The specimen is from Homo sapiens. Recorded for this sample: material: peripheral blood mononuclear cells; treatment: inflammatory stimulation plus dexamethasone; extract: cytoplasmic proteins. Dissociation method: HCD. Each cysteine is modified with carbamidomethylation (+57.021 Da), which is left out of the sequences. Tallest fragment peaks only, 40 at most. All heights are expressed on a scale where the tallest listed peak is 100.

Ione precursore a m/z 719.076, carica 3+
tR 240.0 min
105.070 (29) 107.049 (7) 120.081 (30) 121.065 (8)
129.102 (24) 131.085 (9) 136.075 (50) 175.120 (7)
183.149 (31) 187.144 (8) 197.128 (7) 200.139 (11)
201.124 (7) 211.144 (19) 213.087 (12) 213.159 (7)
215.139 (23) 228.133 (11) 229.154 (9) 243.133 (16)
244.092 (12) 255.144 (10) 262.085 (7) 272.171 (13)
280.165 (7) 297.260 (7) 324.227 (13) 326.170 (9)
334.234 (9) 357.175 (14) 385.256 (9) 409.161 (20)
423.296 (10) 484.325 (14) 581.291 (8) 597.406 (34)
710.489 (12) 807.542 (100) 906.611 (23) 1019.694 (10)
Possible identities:
* ELLQDIM[Oxidation]NYIVPILVLPR (0.99)
PTMs: oxidation on M7
Molecular formula: C100H167N23O27S
Calculated monoisotopic mass: 2154.2122 Da
Explained intensity: 68%
Bond coverage: 10 of 17
Protein match: Bactericidal permeability-increasing protein (BPI, P17213)
Position in protein: 430-447
Organism: Homo sapiens
Order taken from the database: E1-L2, L3-Y9
Fragment annotation: 175.120: y1, 272.171: y2, 385.256: y3, 484.325: y4, 597.406: y5, 710.489: y6, 807.542: y7, 906.611: y8, 1019.694: y9, 243.133: b2, 255.144: y2-17, 581.291: b5-18, 215.139: a2, 183.149: internal PI-28, 197.128: internal VP, 211.144: internal PI, 213.159: internal IV, 244.092: internal QD, 262.085: internal M[Oxidation]N, 324.227: internal PIL, 357.175: internal LQD, 423.296: internal IVPI, 136.075: Imm-Y